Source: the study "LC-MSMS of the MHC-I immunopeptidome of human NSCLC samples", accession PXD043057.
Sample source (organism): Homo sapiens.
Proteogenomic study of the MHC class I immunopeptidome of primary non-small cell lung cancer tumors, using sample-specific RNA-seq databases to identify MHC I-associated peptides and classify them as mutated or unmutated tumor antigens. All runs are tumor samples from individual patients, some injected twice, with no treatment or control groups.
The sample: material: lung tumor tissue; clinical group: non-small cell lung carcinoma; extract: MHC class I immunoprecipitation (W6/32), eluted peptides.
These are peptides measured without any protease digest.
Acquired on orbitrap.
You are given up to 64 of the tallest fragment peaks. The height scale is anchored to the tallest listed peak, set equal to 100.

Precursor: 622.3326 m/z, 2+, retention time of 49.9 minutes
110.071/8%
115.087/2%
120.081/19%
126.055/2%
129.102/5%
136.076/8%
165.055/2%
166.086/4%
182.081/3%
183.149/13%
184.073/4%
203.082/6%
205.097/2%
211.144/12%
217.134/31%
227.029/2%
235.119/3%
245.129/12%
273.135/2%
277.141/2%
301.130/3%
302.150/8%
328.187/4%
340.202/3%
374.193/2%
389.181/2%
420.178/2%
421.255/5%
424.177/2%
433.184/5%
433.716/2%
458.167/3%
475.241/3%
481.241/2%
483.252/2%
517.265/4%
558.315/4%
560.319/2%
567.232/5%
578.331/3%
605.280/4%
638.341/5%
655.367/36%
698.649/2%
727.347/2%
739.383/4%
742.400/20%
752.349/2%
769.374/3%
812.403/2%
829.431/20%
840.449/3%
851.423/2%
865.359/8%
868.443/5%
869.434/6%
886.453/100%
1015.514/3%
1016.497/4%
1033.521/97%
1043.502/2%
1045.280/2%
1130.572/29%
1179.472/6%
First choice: LPFGSSPHRVF - 99%
Molecular formula: C59H86N16O14; Theoretical neutral mass: 1242.6509 Da; Precursor mass error: -0.2 ppm; Share of listed intensity explained: 80%; Protein: Osteopetrosis-associated transmembrane protein 1 (OSTM1, Q86WC4); Order taken from the database: R9-V10
Assigned peaks: 166.086 y1 | 421.255 y3 | 558.315 y4 | 655.367 y5 | 328.187 y5 2+ | 742.400 y6 | 829.431 y7 | 886.453 y8 | 1033.521 y9 | 517.265 y9 2+ | 1130.572 y10 | 211.144 b2 | 638.341 y5-NH3 | 812.403 y7-NH3 | 868.443 y8-H2O | 869.434 y8-NH3 | 1015.514 y9-H2O | 1016.497 y9-NH3 | 340.202 b3-H2O | 183.149 a2 | 205.097 int(FG) | 217.134 int(PF-CO) | 235.119 int(PH) | 245.129 int(PF) | 302.150 int(PFG) | 389.181 int(PFGS) | 110.071 immonium H | 120.081 immonium F